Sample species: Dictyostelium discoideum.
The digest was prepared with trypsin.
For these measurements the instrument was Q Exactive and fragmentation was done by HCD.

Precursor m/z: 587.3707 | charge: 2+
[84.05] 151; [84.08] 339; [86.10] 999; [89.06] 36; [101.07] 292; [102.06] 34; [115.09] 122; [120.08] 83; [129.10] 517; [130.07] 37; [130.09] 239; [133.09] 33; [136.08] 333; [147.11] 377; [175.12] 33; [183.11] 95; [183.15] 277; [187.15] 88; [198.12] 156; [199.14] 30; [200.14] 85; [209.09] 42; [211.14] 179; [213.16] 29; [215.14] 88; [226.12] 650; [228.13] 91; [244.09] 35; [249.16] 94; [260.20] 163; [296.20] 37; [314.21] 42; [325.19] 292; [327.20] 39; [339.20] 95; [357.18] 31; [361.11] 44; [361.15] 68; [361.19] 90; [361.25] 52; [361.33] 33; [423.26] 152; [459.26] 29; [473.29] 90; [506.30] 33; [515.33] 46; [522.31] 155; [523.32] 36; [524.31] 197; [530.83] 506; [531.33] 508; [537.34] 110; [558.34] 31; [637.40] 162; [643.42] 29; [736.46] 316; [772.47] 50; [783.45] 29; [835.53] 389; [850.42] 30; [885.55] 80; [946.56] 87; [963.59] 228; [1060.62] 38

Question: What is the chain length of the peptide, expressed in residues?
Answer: It contains 10 residues.

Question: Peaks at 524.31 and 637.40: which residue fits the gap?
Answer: Between the peaks lies a gap of 113.09, matching leucine or isoleucine (L/I), for which the residue mass is 113.08.

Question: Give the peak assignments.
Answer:
- y1, 147.11
- y2, 260.20
- y3, 423.26
- y4, 524.31
- y5, 637.40
- y6, 736.46
- y7, 835.53
- y8, 963.59
- y9++, 530.83
- b2, 211.14
- b3, 339.20
- b5, 537.34
- y1-H2O, 129.10
- y1-NH3, 130.09
- y4-H2O, 506.30
- y8-NH3, 946.56
- y8-H2O++, 473.29
- y9-NH3++, 522.31
- a2, 183.15
- LT-CO internal, 187.15
- PQ-CO internal, 198.12
- VV internal, 199.14
- QV-CO internal, 200.14
- VL internal, 213.16
- LT internal, 215.14
- PQ internal, 226.12
- QV internal, 228.13
- VLT-H2O internal, 296.20
- VLT internal, 314.21
- PQV internal, 325.19
- QVV internal, 327.20
- imm. Q-NH3, 84.05
- imm. K-NH3, 84.08
- imm. L/I, 86.10
- imm. Q, 101.07
- imm. Y, 136.08
- y9++ 13C, 531.33

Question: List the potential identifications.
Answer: LPQVVLTYLK [99%]

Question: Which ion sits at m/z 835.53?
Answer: The m/z 835.53 peak is y7, meaning the last 7 residues (VVLTYLK), charge 1+.

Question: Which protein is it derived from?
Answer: Uncharacterized protein (DDB_G0272200, Q75JS7), residues 545 to 554.

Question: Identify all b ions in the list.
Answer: b2, b3 and b5.